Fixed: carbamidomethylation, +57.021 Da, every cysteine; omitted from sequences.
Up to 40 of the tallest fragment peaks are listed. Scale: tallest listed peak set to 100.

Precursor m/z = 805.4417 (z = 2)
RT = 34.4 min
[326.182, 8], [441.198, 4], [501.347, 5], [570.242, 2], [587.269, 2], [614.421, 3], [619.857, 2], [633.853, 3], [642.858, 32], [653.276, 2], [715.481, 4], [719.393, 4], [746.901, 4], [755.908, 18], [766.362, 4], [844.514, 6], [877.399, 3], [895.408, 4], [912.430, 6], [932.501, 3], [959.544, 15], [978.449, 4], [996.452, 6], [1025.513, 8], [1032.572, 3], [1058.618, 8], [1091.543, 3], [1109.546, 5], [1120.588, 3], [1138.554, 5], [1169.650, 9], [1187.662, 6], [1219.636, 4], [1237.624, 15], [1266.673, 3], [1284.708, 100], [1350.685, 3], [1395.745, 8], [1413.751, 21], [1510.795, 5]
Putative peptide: VPEPT[Formyl]VDETIQILK
Assignment confidence: probable, 90%
Lower-ranked matches: none in contention
PTMs: formylation on T5 | Formula: C72H120N16O25 | Calculated mass: 1608.8611 Da | Matched intensity: 82% | Organism: Arabidopsis thaliana | Measured neutral mass: 1608.869 Da | Stretches of unproven order: Q11-I12, L13-K14
Labelled peaks: 441.20 PT[Formyl]VD internal | 501.35 y4+ | 570.24 PT[Formyl]VDE internal | 614.42 y5+ | 633.85 y11-H2O++ | 642.86 y11++ | 715.48 y6+ | 746.90 y13-H2O++ | 755.91 y13++ | 766.36 b7+ | 844.51 y7+ | 877.40 b8-H2O+ | 895.41 b8+ | 959.54 y8+ | 978.45 b9-H2O+ | 996.45 b9+ | 1058.62 y9+ | 1091.54 b10-H2O+ | 1109.55 b10+ | 1169.65 y10-H2O+ | 1187.66 y10+ | 1266.67 y11-H2O+ | 1284.71 y11+ | 1350.69 b12+ | 1395.75 y12-H2O+ | 1413.75 y12+ | 1510.80 y13+

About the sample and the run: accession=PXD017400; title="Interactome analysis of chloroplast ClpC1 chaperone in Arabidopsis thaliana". Biological source: Arabidopsis thaliana. Conditions of this sample: material: rosette leaf, StrepTactin affinity eluate. Digested with trypsin. Instrument: Q Exactive.